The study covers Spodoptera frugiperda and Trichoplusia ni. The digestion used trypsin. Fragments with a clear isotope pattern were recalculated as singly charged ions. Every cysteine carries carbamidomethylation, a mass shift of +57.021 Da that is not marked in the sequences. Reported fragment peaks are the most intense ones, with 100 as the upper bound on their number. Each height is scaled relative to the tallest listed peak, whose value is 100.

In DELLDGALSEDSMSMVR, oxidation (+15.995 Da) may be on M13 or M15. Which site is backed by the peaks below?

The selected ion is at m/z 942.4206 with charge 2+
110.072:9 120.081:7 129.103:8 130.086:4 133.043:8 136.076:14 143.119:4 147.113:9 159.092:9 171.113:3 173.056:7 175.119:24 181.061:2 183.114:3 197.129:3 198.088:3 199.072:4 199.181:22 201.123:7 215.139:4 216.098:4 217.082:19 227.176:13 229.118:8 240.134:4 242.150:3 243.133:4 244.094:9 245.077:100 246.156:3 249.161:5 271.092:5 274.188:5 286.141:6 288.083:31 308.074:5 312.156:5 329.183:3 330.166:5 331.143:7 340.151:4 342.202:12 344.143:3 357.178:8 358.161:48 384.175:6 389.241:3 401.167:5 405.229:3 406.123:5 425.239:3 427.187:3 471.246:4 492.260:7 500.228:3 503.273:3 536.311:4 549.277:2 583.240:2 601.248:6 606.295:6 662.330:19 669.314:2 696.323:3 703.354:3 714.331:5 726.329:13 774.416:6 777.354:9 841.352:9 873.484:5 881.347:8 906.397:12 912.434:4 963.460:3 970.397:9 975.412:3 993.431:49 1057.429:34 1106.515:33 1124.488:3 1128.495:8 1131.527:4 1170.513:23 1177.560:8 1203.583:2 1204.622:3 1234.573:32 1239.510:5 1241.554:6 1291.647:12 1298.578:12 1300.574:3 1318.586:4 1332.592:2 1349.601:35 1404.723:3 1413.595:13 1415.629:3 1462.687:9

When tested against y3 at 405.229 and y4 at 492.260, the placement at M13 holds and the placement at M15 does not. The site of modification is M13; the peptide is DELLDGALSEDSM[+15.9949]SMVR.

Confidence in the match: near certain
Peak assignments: 175.12: y1 | 217.08: a2 | 242.15: internal GAL | 244.09: internal DGA | 245.08: b2 | 274.19: y2 | 286.14: internal LDG | 329.18: internal GALS | 330.17: a3 | 340.15: b3-H2O | 342.20: internal LLD | 357.18: internal LDGA | 358.16: b3 | 405.23: y3 | 471.25: b4 | 492.26: y4 | 662.33: y6-CH4SO | 696.32: b7-H2O | 714.33: b7 | 726.33: y6 | 777.35: y7-CH4SO | 841.35: y7 | 906.40: y8-CH4SO | 970.40: y8 | 993.43: y9-CH4SO | 1057.43: y9 | 1106.52: y10-CH4SO | 1170.51: y10 | 1177.56: y11-CH4SO | 1234.57: y12-CH4SO | 1241.55: y11 | 1298.58: y12 | 1349.60: y13-CH4SO | 1413.60: y13 | 1462.69: y14-CH4SO